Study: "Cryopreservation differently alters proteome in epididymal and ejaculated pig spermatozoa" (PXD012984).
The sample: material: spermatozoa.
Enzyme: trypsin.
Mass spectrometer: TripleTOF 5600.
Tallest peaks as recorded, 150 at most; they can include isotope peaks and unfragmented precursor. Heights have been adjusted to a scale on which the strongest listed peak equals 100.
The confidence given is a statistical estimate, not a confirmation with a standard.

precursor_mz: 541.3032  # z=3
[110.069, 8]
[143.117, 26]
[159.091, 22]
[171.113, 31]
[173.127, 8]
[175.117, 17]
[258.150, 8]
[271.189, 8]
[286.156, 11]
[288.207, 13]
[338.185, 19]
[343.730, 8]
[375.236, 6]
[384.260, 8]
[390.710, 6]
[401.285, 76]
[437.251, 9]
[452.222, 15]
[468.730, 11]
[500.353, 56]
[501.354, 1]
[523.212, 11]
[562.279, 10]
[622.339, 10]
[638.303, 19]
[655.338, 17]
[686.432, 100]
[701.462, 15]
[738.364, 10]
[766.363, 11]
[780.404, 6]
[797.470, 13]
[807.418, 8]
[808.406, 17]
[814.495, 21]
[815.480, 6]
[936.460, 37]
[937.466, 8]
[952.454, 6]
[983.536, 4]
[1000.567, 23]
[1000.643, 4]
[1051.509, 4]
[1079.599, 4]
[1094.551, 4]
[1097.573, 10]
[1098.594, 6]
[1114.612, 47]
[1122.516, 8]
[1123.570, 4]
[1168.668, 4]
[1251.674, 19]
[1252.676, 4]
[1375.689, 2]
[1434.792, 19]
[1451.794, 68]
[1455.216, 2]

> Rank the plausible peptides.
* AVSLHNWQWVLLR	0.99

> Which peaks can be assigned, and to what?
110.07 imm. H | 143.12 a2+ | 159.09 imm. W | 171.11 b2+ | 175.12 y1+ | 258.15 b3+ | 286.16 int. WV | 288.21 y2+ | 384.26 y3-NH3+ | 401.29 y3+ | 437.25 int. VSLH | 452.22 int. SLHN | 468.73 b8++ | 500.35 y4+ | 501.35 y4+ 13C | 622.34 b6+ | 686.43 y5+ | 797.47 y6-NH3+ | 808.41 b7+ | 814.50 y6+ | 936.46 b8+ | 937.47 b8+ 13C | 983.54 y7-NH3+ | 1000.57 y7+ | 1097.57 y8-NH3+ | 1114.61 y8+ | 1251.67 y9+ | 1252.68 y9+ 13C | 1434.79 y11-NH3+ | 1451.79 y11+

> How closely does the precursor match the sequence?
The calculated m/z is 541.3036, so the error is -0.7 ppm.

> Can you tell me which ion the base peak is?
m/z 686.432 is assigned as y5+, that is, the last 5 residues (WVLLR), charge 1+.

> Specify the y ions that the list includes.
y1, y2, y3, y4, y5, y6, y7, y8, y9 and y11.